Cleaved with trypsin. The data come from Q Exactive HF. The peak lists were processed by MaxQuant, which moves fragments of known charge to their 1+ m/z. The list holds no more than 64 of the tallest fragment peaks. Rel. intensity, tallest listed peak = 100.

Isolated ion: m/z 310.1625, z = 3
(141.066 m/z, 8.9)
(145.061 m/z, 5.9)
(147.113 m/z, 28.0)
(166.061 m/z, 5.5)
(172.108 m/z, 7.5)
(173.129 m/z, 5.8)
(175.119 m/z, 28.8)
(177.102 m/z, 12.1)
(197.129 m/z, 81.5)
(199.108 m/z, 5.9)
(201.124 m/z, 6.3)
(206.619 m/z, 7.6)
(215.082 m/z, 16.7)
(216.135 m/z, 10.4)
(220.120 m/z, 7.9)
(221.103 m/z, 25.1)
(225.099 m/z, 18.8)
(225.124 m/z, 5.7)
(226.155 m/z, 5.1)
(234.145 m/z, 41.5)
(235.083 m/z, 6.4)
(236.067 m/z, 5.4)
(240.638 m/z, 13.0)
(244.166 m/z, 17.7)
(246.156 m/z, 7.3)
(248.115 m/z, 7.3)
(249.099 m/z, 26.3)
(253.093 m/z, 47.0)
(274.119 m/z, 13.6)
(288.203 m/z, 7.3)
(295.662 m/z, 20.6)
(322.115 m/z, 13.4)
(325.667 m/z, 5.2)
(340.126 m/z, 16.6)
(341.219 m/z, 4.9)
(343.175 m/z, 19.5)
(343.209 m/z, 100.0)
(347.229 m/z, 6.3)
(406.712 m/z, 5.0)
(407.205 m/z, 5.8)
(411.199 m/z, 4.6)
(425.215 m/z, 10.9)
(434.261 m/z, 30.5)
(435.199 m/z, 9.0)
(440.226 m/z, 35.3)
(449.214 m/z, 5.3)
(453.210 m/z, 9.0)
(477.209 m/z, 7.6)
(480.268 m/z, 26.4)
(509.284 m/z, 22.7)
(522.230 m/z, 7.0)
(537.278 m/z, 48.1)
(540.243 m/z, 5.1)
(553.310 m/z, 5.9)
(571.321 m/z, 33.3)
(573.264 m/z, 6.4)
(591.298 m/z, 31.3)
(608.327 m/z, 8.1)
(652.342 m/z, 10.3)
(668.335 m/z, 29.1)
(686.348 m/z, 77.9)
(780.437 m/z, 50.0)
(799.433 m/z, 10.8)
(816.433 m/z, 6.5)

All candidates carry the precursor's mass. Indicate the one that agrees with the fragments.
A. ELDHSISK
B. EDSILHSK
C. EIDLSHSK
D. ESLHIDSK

A = ELDHSISK.

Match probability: 0.99
Interpreted peaks:
mz,ion
147.113,y1
216.135,y2-H2O
225.124,b2-H2O
234.145,y2
248.115,b4^2
322.115,internal-DHS-H2O
340.126,internal-DHS
347.229,y3
425.215,internal-HSIS
434.261,y4
453.210,internal-LDHS
477.209,b4-H2O
553.310,y5-H2O
571.321,y5
668.335,y6-H2O
686.348,y6
799.433,y7